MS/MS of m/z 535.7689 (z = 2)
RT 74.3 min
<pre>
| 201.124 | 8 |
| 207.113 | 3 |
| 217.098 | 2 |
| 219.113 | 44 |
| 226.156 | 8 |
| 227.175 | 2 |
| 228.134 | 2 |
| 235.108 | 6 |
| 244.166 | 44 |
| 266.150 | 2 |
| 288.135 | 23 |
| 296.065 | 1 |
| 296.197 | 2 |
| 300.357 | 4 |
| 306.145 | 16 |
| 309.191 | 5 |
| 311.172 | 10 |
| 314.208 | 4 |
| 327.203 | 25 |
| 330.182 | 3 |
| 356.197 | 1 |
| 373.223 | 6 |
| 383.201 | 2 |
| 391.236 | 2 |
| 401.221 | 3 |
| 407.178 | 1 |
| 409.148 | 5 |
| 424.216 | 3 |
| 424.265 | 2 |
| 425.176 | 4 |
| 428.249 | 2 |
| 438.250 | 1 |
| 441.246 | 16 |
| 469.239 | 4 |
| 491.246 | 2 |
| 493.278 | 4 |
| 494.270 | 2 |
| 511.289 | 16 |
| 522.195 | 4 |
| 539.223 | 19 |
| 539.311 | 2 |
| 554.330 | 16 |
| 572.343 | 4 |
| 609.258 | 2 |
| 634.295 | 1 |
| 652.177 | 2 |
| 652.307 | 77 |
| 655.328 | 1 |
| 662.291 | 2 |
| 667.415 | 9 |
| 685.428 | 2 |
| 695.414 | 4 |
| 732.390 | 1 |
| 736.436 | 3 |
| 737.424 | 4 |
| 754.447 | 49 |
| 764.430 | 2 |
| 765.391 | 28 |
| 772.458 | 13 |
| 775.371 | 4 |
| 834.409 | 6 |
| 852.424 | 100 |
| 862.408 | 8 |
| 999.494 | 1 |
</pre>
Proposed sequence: AFSILNT(ph)PK
Probability correct: 0.99
Lower-ranked matches: -
Mods: phosphorylation on T7
Molecular formula: C46H76N11O16P
Theoretical neutral mass: 1069.5209 Da
Matched intensity: 82%
Protein match: Nuclear mitotic apparatus protein 1 (NUMA1, Q14980)
Location: 2049-2057
Observed mass: 1069.523 Da
Residues whose order the peaks leave open: P8-K9
Annotation: 244.166: y2 +PK; 425.176: y3 +T(ph); 539.223: y4 +N; 652.307: y5 +L; 765.391: y6 +I; 383.201: y6^2; 852.424: y7 +S; 999.494: y8 +F; 219.113: b2 +AF; 306.145: b3 +S; 226.156: y2-H2O; 327.203: y3-H3PO4; 441.246: y4-H3PO4; 522.195: y4-NH3; 554.330: y5-H3PO4; 634.295: y5-H2O; 667.415: y6-H3PO4; 754.447: y7-H3PO4; 834.409: y7-H2O; 491.246: y8-H2O^2; 288.135: b3-H2O; 401.221: b4-H2O; 201.124: internal SI; 207.113: internal FS-CO; 217.098: internal FS-H2O; 227.175: internal IL; 228.134: internal LN; 235.108: internal FS; 296.065: internal NT(ph); 296.197: internal SIL-H2O; 314.208: internal SIL; 409.148: internal LNT(ph); 428.249: internal SILN

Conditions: The sample was sourced from Homo sapiens. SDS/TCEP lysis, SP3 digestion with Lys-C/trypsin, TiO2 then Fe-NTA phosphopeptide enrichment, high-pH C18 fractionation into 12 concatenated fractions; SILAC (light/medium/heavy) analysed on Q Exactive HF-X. Conditions of this sample: strain: Jurkat (CD22BBz CAR clone) co-incubated with NALM6; material: cells; time: 15 min co-incubation; extract: phosphopeptides (TiO2 and Fe-NTA enrichment); fraction: high pH fraction 6. Digestion protease: trypsin. Instrument used: Q Exactive HF-X. Fragmentation used: HCD.